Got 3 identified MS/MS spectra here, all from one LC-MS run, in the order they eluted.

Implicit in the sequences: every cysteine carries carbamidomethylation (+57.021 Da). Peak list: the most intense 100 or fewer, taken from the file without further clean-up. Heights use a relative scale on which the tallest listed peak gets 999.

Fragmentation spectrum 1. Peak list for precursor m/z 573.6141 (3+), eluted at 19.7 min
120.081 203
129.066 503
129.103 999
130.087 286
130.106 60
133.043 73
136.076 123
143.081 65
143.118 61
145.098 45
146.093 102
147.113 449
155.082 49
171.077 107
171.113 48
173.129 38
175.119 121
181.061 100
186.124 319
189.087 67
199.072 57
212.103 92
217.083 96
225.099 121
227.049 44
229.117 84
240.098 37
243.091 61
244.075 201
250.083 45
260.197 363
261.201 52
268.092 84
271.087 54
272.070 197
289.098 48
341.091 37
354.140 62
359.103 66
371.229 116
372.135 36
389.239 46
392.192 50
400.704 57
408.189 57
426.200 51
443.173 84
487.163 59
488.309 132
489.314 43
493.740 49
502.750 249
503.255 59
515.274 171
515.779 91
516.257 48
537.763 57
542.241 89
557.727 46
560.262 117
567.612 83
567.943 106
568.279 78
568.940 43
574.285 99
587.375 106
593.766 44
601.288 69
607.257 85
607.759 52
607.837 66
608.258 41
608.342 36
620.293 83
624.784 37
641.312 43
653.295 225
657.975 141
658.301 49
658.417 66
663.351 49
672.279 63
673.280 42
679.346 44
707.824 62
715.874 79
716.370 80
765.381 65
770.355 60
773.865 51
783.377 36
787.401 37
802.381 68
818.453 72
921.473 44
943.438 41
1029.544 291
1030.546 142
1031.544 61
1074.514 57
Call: QCSEGKPNCAVVEIK
Confidence in the match: 99%
Error: +4.5 ppm
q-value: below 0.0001
Peak labels: 129.103 y1-H2O, 130.087 y1-NH3, 130.106 y1-H2O M+1, 133.043 Imm-C(cam), 147.113 y1, 260.197 y2, 261.201 y2 M+1, 271.087 b2-H2O, 272.070 b2-NH3, 289.098 b2, 359.103 b3-NH3, 371.229 y3-H2O, 372.135 int(PNC), 389.239 y3, 443.173 int(PNCA), 487.163 b4-H2O, 488.309 y4, 489.314 y4 M+1, 515.274 y9++, 515.779 y9++ M+1, 542.241 int(PNCAV), 557.727 b10-H2O++, 567.612 p-H2O+++, 567.943 p-NH3+++, 568.279 p-NH3+++ M+1, 587.375 y5, 607.257 b11-H2O++, 607.759 b11-H2O++ M+1, 607.837 y11++, 608.258 b11-H2O++ M+2, 608.342 y11++ M+1, 641.312 int(PNCAVV), 658.417 y6, 663.351 y12-H2O++, 672.279 b6-H2O, 673.280 b6-H2O M+1, 715.874 y13++, 716.370 y13++ M+1, 818.453 y7, 1029.544 y9, 1030.546 y9 M+1, 1031.544 y9 M+2

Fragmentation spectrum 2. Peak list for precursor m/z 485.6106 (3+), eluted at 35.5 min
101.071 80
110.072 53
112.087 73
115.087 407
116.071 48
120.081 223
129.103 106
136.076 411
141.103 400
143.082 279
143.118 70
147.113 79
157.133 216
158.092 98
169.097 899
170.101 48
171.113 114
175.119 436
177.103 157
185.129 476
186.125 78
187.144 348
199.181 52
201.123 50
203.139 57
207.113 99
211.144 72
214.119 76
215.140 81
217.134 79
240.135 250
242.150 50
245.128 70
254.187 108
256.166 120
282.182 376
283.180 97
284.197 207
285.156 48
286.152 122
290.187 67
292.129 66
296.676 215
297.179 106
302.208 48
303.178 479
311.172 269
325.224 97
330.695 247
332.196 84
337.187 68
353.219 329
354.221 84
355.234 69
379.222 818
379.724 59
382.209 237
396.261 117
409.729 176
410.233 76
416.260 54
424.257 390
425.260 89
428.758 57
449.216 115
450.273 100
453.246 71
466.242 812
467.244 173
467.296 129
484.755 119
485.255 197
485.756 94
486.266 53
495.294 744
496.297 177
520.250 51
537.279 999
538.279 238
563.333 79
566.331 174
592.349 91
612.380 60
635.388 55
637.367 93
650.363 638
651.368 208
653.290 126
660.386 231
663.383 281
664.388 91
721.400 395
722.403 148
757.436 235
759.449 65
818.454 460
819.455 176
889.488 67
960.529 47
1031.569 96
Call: AAPAIAAAPALAYGAR
Confidence in the match: 99%
Error: +4.0 ppm
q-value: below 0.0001
Peak labels: 112.087 Imm-R-NH3, 115.087 a2, 136.076 Imm-Y, 141.103 int(AP-CO), 143.082 b2, 157.133 int(AI-CO), 158.092 y1-NH3, 169.097 int(AP), 170.101 int(AP) M+1, 175.119 y1, 185.129 int(AI), 214.119 int(AAA), 240.135 b3, 256.166 int(AIA), 282.182 int(PAI), 286.152 y3-NH3, 292.129 int(AYG), 303.178 y3, 311.172 b4, 353.219 int(APAI), 354.221 int(APAI) M+1, 396.261 a5, 409.729 y8++, 410.233 y8++ M+1, 424.257 b5, 425.260 b5 M+1, 449.216 y4-NH3, 466.242 y4, 467.244 y4 M+1, 467.296 a6, 495.294 b6, 496.297 b6 M+1, 520.250 y5-NH3, 537.279 y5, 538.279 y5 M+1, 566.331 b7, 637.367 b8, 650.363 y6, 651.368 y6 M+1, 721.400 y7, 722.403 y7 M+1, 818.454 y8, 819.455 y8 M+1, 889.488 y9, 960.529 y10, 1031.569 y11

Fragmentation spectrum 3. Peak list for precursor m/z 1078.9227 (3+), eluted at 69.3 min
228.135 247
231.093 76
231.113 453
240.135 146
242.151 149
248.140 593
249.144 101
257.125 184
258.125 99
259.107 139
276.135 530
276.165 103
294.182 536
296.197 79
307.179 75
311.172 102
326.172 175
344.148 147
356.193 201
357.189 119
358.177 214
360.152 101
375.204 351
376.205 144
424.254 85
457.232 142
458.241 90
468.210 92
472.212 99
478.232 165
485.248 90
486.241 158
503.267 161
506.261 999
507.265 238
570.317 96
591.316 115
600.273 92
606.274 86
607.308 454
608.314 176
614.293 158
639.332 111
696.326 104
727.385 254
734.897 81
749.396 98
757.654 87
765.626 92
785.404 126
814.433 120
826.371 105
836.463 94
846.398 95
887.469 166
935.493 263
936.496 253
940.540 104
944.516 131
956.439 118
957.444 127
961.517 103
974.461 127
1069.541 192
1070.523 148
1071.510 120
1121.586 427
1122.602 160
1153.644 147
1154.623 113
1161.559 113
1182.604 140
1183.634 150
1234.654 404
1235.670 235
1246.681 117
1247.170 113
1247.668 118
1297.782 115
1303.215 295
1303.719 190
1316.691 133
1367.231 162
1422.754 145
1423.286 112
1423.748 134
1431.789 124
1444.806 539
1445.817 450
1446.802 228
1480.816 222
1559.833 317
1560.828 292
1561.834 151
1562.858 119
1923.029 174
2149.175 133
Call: QFVQQLDDILLSFKDPILSVTNITPDFK
Confidence in the match: 90%
Error: +7.4 ppm
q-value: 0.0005
Peak labels: 228.135 int(VQ), 242.151 int(QL), 248.140 a2, 249.144 a2 M+1, 257.125 int(QQ), 259.107 b2-NH3, 276.135 b2, 294.182 y2, 326.172 int(DPI), 344.148 int(LDD), 356.193 int(VQQ), 357.189 b3-H2O, 358.177 b3-NH3, 375.204 b3, 376.205 b3 M+1, 457.232 int(LDDI), 478.232 int(SFKD), 485.248 b4-H2O, 486.241 b4-NH3, 503.267 b4, 506.261 y4, 507.265 y4 M+1, 607.308 y5, 608.314 y5 M+1, 614.293 b5-NH3, 727.385 b6-NH3, 887.469 b15-NH3++, 935.493 y8, 936.496 y8 M+1, 956.439 b8-H2O, 957.444 b8-NH3, 961.517 y17++, 974.461 b8, 1069.541 b9-H2O, 1070.523 b9-NH3, 1121.586 y10, 1182.604 b10-H2O, 1234.654 y11, 1444.806 y13, 1445.817 y13 M+1, 1559.833 y14, 1560.828 y14 M+1, 1561.834 y14 M+2

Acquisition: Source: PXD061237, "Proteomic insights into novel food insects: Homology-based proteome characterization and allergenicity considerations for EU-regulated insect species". Experimental condition: material: dried whole insect powder. Digestion protease: trypsin. Acquisition was done on Q Exactive HF.